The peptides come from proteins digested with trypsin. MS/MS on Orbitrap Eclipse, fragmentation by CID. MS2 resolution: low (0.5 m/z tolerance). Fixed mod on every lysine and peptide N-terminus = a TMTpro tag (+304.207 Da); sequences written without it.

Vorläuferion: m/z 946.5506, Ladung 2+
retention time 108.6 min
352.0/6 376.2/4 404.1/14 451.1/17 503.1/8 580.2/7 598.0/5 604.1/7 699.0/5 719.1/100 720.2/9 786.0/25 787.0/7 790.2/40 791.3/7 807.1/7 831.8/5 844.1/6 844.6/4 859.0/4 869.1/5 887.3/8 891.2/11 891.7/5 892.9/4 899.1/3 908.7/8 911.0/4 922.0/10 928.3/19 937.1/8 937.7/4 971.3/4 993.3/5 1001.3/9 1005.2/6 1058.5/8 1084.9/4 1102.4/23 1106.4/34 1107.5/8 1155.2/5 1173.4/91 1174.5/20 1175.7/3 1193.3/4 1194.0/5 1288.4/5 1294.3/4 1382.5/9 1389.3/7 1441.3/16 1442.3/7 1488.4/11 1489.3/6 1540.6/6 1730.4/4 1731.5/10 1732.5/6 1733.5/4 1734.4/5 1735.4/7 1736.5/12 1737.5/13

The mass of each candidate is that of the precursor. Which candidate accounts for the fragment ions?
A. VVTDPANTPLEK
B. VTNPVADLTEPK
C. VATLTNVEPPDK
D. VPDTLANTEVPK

Pick A, VVTDPANTPLEK.

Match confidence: very high, 99%
Fragment ions:
719.1  b4+
1173.4  y8+
790.2  y4+
1102.4  b8+
1174.5  y8+ isotope
451.1  y1+
1441.3  b11+
404.1  b1+
891.2  y5+
1488.4  y11+
720.2  b4+ isotope
1001.3  b7+
887.3  b6+
503.1  b2+
1058.5  y7-H2O+
791.3  y4+ isotope
1389.3  y10+
580.2  y2+
604.1  b3+
1442.3  b11+ isotope
1489.3  y11+ isotope
1005.2  y6+
1288.4  y9+
376.2  a1+